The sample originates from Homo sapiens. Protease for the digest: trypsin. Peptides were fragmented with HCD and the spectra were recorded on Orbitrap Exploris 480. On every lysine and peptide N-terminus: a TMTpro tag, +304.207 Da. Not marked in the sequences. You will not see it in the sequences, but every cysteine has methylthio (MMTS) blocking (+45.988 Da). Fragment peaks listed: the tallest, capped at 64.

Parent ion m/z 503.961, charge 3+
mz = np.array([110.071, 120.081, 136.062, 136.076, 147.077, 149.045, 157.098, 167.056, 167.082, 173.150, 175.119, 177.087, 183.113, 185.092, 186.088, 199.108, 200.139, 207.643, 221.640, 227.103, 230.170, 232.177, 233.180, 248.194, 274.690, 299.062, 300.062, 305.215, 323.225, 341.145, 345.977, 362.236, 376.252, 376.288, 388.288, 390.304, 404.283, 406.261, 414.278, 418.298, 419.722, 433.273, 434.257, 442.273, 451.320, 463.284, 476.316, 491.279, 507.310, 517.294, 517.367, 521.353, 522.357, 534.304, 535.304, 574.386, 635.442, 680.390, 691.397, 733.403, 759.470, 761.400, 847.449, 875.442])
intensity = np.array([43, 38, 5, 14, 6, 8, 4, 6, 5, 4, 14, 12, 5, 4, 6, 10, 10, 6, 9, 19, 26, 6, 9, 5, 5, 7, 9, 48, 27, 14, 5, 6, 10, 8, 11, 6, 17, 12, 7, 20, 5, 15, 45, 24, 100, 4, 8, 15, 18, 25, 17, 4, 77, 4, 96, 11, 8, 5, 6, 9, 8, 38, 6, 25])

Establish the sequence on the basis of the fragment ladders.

The 3+ precursor at m/z 503.961 corresponds to a neutral mass of 1508.861 Da.

Reading the y ions from the C-terminus, with water plus a proton (19.018) as the start:
y1 451.320: +432.302 = K(+304.21)
y2 522.357: +71.037 = A
y3 635.442: +113.085 = L/I
Delta mass, final y ion to intact peptide (MH+): 874.43 = an unassigned stretch

The b ladder begins at 1.007 (a proton) and is read from the N-terminus:
b1 434.257: +433.250 = E with the terminal +304.21
b2 535.304: +101.047 = T
b4 761.400: +226.096 = a mass that would fit E + P
b5 875.442: +114.042 = N
Subtract the last b ion from the whole peptide (MH+, less water): 616.42 = an unassigned stretch

Partial sequence: ET<gap 226.096>NLAK. L stands for leucine or isoleucine, which have the same mass.

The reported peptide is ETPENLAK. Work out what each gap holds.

- PE: calculated 226.095, observed 226.096
Its calculated mass is 1508.870 Da, and the precursor gives 1508.861.

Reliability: firm
Interpreted peaks: int. TP = 199.108; int. PE = 227.103; tag ion = 305.215; int. PEN = 341.145; a1 = 406.261; b1 = 434.257; y1 = 451.320; a2 = 507.310; b2-H2O = 517.294; y2 = 522.357; b2 = 535.304; y3 = 635.442; a4 = 733.403; b4 = 761.400; a5 = 847.449; b5 = 875.442